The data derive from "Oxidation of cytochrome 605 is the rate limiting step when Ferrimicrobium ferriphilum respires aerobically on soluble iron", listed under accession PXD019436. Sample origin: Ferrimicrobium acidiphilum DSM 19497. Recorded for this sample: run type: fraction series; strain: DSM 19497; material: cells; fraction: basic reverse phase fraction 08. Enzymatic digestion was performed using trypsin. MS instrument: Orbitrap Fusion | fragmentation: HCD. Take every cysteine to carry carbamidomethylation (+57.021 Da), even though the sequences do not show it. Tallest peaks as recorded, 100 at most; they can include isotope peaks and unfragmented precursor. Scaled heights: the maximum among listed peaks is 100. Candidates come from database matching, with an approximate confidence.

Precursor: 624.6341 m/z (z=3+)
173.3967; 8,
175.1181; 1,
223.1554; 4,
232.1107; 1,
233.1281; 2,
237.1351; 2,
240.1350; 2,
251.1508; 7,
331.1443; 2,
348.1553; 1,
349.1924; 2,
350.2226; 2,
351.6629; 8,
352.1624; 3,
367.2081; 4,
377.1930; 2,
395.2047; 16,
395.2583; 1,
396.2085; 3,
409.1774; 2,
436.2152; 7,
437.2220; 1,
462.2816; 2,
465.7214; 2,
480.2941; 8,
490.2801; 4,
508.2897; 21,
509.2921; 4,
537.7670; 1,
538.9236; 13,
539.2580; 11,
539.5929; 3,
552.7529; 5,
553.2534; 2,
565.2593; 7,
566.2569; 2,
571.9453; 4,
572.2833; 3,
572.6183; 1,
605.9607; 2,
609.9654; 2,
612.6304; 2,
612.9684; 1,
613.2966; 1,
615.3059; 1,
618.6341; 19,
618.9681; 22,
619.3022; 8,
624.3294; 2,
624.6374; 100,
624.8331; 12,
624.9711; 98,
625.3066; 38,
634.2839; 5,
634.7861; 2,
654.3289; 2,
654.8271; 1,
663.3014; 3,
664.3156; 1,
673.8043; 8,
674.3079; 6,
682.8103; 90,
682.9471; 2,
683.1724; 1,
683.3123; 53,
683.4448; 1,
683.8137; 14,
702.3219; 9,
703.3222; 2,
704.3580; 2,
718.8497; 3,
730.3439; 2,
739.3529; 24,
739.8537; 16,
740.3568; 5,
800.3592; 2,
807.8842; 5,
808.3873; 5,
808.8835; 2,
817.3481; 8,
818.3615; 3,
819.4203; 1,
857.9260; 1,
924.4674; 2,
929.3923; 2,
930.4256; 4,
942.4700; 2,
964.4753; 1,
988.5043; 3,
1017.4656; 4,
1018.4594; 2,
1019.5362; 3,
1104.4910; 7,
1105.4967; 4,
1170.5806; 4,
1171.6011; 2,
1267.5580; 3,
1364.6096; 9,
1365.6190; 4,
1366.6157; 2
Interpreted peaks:
- y1 +R, 175.1181
- y4 +SSS, 436.2152
- y5 +E, 565.2593
- y6 +H, 702.3219
- y6(2+), 351.6629
- y7 +D, 817.3481
- y7(2+), 409.1774
- y8 +L, 930.4256
- y8(2+), 465.7214
- y9 +S, 1017.4656
- y10 +S, 1104.4910
- y10(2+), 552.7529
- y11 +Y, 1267.5580
- y11(2+), 634.2839
- y12 +P, 1364.6096
- y12(2+), 682.8103
- y13(2+) +I, 739.3529
- y14(2+) +H, 807.8842
- y14(3+), 538.9236
- y15(3+) +V, 571.9453
- b4, 395.2047
- b5 +I, 508.2897
- b9, 942.4700
- b11 +LD, 1170.5806
- b12(2+) +H, 654.3289
- b13(2+) +E, 718.8497
- y12-H2O(2+), 673.8043
- y13-H2O(2+), 730.3439
- b3-H2O, 240.1350
- b4-H2O, 377.1930
- b5-H2O, 490.2801
- b9-H2O, 924.4674
- a4, 367.2081
- a5, 480.2941
- parent-H2O(3+), 618.6341
- parent(3+), 624.6374
- internal HI-CO, 223.1554
- internal VH, 237.1351
- internal HI, 251.1508
- internal PYS, 348.1553
- internal VHI, 350.2226
- internal PYSSLD, 663.3014
- y6(2+) M+1, 352.1624
- b4 M+1, 396.2085
- y4 M+1, 437.2220
- b5 M+1, 509.2921
- y14(3+) M+1, 539.2580
- y14(3+) M+2, 539.5929
- y10(2+) M+1, 553.2534
- y15(3+) M+1, 572.2833
- y15(3+) M+2, 572.6183
- parent-H2O(3+) M+1, 618.9681
- parent-H2O(3+) M+2, 619.3022
- parent(3+) M+1, 624.9711
- parent(3+) M+2, 625.3066
- y11(2+) M+1, 634.7861
- b12(2+) M+1, 654.8271
- y12-H2O(2+) M+1, 674.3079
- y12(2+) M+1, 683.3123
- y12(2+) M+2, 683.8137
- y6 M+1, 703.3222
- y13(2+) M+1, 739.8537
- y13(2+) M+2, 740.3568
- y14(2+) M+1, 808.3873
- y14(2+) M+2, 808.8835
- y10 M+1, 1105.4967
- y12 M+1, 1365.6190
- y12 M+2, 1366.6157
Sequence: GTVHIPYSSLDHESSSR [near certain]
Mods: none
Formula: C79H122N24O29
Precursor mass error: -0.3 ppm
Explained intensity: 91%
Bonds covered: 13 of 16
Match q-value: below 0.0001
Taxon: Ferrimicrobium acidiphilum